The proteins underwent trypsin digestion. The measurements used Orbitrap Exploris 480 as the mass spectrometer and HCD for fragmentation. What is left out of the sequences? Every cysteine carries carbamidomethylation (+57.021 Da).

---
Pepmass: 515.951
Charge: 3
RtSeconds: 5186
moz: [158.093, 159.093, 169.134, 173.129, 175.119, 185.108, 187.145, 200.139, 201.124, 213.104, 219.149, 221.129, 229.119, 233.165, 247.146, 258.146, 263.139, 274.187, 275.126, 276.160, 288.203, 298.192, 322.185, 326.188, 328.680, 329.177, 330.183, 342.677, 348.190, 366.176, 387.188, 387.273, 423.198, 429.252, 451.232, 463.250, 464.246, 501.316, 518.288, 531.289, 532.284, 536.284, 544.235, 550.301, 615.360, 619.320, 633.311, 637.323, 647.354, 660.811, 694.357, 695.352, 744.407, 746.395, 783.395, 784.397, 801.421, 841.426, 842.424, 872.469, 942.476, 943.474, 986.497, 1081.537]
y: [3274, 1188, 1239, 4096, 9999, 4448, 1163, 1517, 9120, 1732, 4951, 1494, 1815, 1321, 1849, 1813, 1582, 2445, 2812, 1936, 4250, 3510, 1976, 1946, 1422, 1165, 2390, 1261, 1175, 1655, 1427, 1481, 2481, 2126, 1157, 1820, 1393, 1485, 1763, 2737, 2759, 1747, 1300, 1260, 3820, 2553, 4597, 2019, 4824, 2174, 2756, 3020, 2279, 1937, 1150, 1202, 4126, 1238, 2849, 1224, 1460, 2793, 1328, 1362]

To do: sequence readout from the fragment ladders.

The 3+ precursor ion, m/z 515.951, has neutral mass 1544.831 Da.

From the C-terminus, the y series, with water plus one proton (19.018) as its origin:
y1 175.119: +156.101 = R
y2 274.187: +99.068 = V
y3 387.273: +113.086 = L/I
y4 501.316: +114.043 = N
y5 615.360: +114.044 = N
y6 744.407: +129.047 = E
y7 801.421: +57.014 = G
y8 872.469: +71.048 = A
y9 986.497: +114.028 = N
From the last y ion up to MH+: 559.34 = a gap of unknown composition

Here is the b series, read from the N-terminus and starting from a proton (1.007):
b2 247.146: +246.139 = perhaps F + V (order unknown)
b3 348.190: +101.044 = T

Joining the ladders at b 348.190 and y 986.497: 212.16 = perhaps L/I + V (order unknown)

That gives (246.139 Da)T(212.16 Da)NAGENNLVR; these steps do not settle the rest. Each L may be isoleucine.

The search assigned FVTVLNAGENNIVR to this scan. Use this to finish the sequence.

246.139: FV, 246.137 by calculation
212.16: VL, 212.152 by calculation
Total: 1544.831 Da calculated, 1544.831 Da from the precursor.

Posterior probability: 99%
Interpreted peaks: 175.119 y1 | 219.149 a2 | 801.421 y7 | 615.360 y5 | 158.093 y1-NH3 | 274.187 y2 | 330.183 b3-H2O | 744.407 y6 | 429.252 b4-H2O | 247.146 b2 | 501.316 y4 | 387.273 y3 | 986.497 y9 | 550.301 y10++ | 872.469 y8 | 784.397 y7-NH3 | 348.190 b3